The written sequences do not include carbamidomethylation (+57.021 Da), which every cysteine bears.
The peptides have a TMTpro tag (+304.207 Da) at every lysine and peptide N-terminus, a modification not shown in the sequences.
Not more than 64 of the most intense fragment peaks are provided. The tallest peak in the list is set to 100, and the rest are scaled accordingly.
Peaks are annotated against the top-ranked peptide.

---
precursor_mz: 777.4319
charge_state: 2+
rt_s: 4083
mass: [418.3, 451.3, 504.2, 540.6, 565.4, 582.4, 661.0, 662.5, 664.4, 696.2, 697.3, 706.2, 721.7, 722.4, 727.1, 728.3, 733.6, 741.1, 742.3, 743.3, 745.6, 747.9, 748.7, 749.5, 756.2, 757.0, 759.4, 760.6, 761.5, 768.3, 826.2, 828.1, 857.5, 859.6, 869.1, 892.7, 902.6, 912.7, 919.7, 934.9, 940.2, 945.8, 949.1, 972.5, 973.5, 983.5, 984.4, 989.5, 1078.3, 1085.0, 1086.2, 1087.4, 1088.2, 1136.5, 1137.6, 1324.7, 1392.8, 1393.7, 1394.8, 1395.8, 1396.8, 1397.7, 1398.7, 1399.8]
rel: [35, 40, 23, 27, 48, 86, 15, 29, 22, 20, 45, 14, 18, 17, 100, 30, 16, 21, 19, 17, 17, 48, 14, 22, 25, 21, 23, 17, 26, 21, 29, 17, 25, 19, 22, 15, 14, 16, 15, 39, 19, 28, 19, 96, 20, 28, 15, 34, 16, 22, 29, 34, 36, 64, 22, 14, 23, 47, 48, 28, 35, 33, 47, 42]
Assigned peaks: 451.3 y1+ +K, 582.4 y2+ +M, 697.3 y3+ +D, 989.5 y5+ +YE, 1136.5 y6+ +F, 418.3 b1+ +L, 565.4 b2+ +F, 857.5 b4+ +YE, 972.5 b5+ +D, 973.5 b5+ isotope, 1137.6 y6+ isotope
Ranking: {"LFYEDMK": "99%"}
Modifications: only the fixed ones; Monoisotopic mass: 1552.8456 Da; Precursor mass error: +2.3 ppm; Explained intensity: 27%; Bonds covered: 5 of 6; Precursor neutral mass: 1552.849 Da; Residues whose order the peaks leave open: Y3-E4

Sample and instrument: Organism: Homo sapiens. Recorded for this sample: material: retina (macular punch inferior to fovea); mixed in multiplex: post-mortem interval 12 h and 18 h, 7 donors; fraction: high pH fraction 30% acetonitrile. For digestion, trypsin was used. Measured on Orbitrap Eclipse (CID). MS2 resolution: low (0.5 m/z tolerance).